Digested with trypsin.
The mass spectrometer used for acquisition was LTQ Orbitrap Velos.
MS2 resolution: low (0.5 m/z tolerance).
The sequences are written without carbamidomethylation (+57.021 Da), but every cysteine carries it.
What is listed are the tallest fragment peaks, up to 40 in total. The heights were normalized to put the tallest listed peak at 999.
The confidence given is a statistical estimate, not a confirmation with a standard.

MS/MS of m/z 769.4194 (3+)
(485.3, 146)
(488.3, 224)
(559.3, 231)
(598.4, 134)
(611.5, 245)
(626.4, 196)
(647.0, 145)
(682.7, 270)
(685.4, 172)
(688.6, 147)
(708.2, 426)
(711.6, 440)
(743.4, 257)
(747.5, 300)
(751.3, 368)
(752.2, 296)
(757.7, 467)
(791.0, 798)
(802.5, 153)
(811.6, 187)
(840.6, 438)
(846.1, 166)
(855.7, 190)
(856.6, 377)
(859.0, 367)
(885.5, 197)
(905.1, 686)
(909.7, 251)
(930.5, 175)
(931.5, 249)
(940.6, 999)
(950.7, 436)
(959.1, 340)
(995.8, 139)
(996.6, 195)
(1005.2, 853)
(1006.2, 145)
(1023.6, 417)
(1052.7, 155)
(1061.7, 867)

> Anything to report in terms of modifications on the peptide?
Yes, this peptide carries a heavy SILAC label on R11 and a heavy SILAC label on R21.

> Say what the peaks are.
485.3	y4+
598.4	y5+
685.4	y6+
885.5	y8+
626.4	y11++
747.5	y13++
791.0	y14++
840.6	y15++
905.1	y16++
940.6	y17++
1005.2	y18++
708.2	y19+++
611.5	b11++
647.0	b12++
711.6	b13++
811.6	b15++
802.5	b15-H2O++
846.1	b16-H2O++
1052.7	b20-H2O++ or y19-H2O++
1061.7	y19++ or b20++

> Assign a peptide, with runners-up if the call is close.
1. LALEAEVSELR[Label:13C(6)15N(4)]AELSSLQTAR[Label:13C(6)15N(4)] [almost certain]

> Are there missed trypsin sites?
None.

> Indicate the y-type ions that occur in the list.
y4, y5, y6, y8, y11, y13, y14, y15, y16, y17, y18 and y19.